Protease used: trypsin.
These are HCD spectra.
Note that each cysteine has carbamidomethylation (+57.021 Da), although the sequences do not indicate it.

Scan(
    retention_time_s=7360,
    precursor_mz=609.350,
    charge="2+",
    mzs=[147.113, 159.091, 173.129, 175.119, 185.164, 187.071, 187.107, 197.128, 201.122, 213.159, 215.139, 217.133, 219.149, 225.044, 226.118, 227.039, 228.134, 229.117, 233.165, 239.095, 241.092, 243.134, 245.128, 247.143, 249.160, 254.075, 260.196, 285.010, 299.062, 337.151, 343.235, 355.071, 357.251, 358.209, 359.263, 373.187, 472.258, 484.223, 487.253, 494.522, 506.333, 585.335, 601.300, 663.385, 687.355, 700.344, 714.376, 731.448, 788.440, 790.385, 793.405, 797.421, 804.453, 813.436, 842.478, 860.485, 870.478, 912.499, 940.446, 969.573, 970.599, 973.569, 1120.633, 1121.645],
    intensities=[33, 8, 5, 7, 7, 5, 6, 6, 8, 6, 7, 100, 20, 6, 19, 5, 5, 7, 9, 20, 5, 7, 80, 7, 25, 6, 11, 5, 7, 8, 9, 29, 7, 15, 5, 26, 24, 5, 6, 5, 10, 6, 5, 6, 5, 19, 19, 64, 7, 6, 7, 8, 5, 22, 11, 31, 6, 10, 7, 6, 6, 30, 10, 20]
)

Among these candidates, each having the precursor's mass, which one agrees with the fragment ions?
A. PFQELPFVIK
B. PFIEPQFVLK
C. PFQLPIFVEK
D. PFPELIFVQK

Answer: B
The b and y ions that match come to 8 for A, 11 for B, 5 for C and 4 for D.

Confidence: 0.99
Peak annotations: y1 147.113, y2 260.196, y3 359.263, y4 506.333, y6 731.448, y7 860.485, y8 973.569, y9 1120.633, b2 245.128, b3 358.209, b4 487.253, y7-H2O 842.478, a2 217.133, internal VL-CO 185.164, internal VL 213.159, internal IE-CO 215.139, internal FV-CO 219.149, internal PQ 226.118, internal IE 243.134, internal FV 247.143, internal PQF 373.187, internal PQFVL 585.335